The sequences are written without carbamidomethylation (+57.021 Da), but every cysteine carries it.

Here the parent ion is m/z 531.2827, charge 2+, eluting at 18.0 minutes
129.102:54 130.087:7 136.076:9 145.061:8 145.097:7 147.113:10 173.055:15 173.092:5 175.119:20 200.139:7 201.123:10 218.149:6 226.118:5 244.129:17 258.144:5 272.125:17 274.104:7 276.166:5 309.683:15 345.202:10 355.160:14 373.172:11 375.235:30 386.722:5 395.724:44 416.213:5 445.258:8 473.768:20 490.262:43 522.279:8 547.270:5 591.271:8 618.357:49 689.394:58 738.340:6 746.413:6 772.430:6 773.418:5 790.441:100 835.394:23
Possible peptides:
1. DGVTAKDVTR (99%)
Molecular formula: C43H76N14O17 | Calculated mass: 1060.5513 Da | Precursor mass error: -0.4 ppm | Intensity explained: 79% | Backbone bonds with an ion: 9 of 9 | Observed mass: 1060.551 Da | Order not shown by the fragments: none
Interpreted peaks: 790.441 y7 | 689.394 y6 | 618.357 y5 | 395.724 y7++ | 490.262 y4 | 375.235 y3 | 175.119 y1 | 473.768 y9++ | 272.125 b3 | 244.129 a3 | 309.683 y5++ | 173.055 b2 | 355.160 b4-H2O | 373.172 b4 | 201.123 internal VT | 345.202 y6++ | 522.279 precursor-H2O++ | 145.061 a2 | 445.258 y8++ | 145.097 internal TA-CO | 200.139 internal AK | 772.430 y7-H2O | 173.092 internal TA | 773.418 y7-NH3 | 276.166 y2 | 386.722 y7-H2O++ | 416.213 internal TAKD | 258.144 internal GVT

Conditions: Experimental condition: run type: standard. Frag. method: HCD. Source: synthetic peptides.